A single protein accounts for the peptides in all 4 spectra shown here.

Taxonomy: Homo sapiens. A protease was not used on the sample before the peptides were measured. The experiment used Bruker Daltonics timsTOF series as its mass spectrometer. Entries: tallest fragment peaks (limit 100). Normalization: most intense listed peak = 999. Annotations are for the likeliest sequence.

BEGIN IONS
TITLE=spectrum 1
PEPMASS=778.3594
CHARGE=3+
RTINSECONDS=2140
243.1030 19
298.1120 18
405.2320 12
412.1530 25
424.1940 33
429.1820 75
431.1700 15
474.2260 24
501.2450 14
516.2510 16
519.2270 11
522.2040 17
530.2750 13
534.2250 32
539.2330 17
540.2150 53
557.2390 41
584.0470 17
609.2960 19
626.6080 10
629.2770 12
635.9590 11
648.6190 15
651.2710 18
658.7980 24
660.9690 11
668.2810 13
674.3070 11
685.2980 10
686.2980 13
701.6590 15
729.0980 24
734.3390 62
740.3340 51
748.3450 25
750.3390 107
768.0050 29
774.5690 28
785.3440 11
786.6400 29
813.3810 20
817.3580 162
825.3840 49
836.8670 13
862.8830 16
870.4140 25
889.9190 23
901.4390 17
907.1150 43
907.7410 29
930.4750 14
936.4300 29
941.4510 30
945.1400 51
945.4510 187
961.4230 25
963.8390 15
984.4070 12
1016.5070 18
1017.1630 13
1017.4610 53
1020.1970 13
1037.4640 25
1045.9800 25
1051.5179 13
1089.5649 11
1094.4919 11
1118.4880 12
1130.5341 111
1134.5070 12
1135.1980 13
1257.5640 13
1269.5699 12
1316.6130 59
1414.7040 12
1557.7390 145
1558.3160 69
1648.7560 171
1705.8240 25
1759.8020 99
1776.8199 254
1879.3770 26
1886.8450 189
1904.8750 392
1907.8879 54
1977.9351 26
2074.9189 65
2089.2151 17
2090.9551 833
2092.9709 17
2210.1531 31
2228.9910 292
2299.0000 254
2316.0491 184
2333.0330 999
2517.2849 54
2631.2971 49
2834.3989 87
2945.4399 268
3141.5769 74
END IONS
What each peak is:
- 534.23: y4
- 817.36: y6
- 945.45: y7
- 1130.53: y9
- 1316.61: y10
- 658.80: y10(2+)
- 1648.76: y13
- 1776.82: y14
- 1904.88: y15
- 2090.96: y16
- 1045.98: y16(2+)
- 740.33: y17(3+)
- 243.10: b2
- 429.18: b3
- 557.24: b4
- 685.30: b5
- 1017.46: b8
- 1886.85: b15
- 1759.80: y14-NH3
- 1037.46: y16-NH3(2+)
- 412.15: b3-NH3
- 539.23: b4-H2O
- 540.22: b4-NH3
- 668.28: b5-NH3
- 750.34: b12-NH3(2+)
- 2333.03: prec
- 519.23: int GQFW
First choice: NQWQQGQFWGQKPWSQHY (99%)

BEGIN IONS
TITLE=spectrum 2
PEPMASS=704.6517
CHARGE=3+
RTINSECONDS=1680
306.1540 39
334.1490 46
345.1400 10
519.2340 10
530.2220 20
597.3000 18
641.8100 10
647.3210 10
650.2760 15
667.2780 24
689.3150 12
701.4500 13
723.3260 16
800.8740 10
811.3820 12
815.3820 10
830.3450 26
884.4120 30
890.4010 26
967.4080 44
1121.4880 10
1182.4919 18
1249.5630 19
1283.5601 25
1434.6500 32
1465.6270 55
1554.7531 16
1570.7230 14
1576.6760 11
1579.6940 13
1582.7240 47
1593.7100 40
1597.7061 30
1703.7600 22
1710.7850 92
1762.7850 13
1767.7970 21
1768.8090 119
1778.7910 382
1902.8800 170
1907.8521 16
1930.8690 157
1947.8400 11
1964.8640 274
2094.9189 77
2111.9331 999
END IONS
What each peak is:
- 345.14: y2
- 530.22: y4
- 667.28: y5
- 830.35: y6
- 967.41: y7
- 1182.49: y9
- 1465.63: y11
- 1593.71: y12
- 1778.79: y14
- 1964.86: y15
- 334.15: b2
- 519.23: b4
- 647.32: b5
- 641.81: b10(2+)
- 723.33: b11(2+)
- 1582.72: b12
- 1710.79: b13
- 1767.80: b14
- 884.41: b14(2+)
- 1930.87: b15
- 1576.68: y12-NH3
- 1703.76: y13-H2O
- 1947.84: y15-NH3
- 306.15: a2
- 1902.88: a15
- 2111.93: prec
First choice: FWGQKPWSQHYHQGYY (99%)

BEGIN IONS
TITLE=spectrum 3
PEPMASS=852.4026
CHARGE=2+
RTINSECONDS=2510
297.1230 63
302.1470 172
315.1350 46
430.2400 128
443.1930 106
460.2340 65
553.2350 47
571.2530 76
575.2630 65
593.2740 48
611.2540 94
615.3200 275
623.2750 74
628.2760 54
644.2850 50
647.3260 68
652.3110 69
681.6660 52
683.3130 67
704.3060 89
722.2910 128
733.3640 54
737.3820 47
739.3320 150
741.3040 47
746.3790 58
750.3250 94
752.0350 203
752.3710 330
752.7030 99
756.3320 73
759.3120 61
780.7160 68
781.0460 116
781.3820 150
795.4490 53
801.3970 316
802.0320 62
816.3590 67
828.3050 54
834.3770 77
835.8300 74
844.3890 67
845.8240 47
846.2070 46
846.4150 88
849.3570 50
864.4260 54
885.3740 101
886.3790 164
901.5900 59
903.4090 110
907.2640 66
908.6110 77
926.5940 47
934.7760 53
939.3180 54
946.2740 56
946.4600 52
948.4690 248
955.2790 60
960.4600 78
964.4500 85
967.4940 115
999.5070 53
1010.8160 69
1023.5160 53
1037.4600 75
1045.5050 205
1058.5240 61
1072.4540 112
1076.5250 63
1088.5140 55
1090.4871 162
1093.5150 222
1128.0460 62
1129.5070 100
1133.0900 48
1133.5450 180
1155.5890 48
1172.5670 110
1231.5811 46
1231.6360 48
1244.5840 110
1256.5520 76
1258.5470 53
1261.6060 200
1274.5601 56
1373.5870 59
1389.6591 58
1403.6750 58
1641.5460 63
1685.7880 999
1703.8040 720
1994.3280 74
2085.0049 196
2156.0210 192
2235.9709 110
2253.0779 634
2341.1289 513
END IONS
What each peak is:
- 302.15: y2
- 430.24: y3
- 615.32: y5
- 801.40: y6
- 948.47: y7
- 1076.53: y8
- 1133.55: y9
- 1261.61: y10
- 1389.66: y11
- 315.14: b2
- 443.19: b3
- 571.25: b4
- 628.28: b5
- 756.33: b6
- 903.41: b7
- 1274.56: b10
- 1244.58: y10-NH3
- 553.24: b4-H2O
- 611.25: b5-NH3
- 885.37: b7-H2O
- 886.38: b7-NH3
- 1072.45: b8-NH3
- 1256.55: b10-H2O
- 1703.80: prec
First choice: QWQQGQFWGQKPW (99%)

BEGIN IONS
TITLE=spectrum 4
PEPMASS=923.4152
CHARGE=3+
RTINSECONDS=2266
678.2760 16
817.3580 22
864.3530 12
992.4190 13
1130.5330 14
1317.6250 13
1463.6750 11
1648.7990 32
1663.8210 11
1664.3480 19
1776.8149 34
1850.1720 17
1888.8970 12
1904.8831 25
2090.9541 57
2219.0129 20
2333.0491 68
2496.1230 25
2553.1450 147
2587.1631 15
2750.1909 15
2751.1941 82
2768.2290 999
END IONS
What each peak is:
- 817.36: y6
- 1130.53: y9
- 1463.68: y11
- 1776.81: y14
- 1904.88: y15
- 2090.95: y16
- 2219.01: y17
- 2333.05: y18
- 2496.12: y19
- 2553.15: y20
- 678.28: b6
- 864.35: b7
- 992.42: b8
- 2587.16: b21
- 2768.23: prec
First choice: SQGYNQWQQGQFWGQKPWSQHY (99%)

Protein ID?
Heterogeneous nuclear ribonucleoprotein U (HNRNPU, Q00839).

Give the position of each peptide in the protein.
SQGYNQWQQGQFWGQKPWSQHY (799-820), NQWQQGQFWGQKPWSQHY (803-820), QWQQGQFWGQKPW (804-816), FWGQKPWSQHYHQGYY (810-825).

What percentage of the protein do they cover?
covered=27; length=825 residues; coverage=3%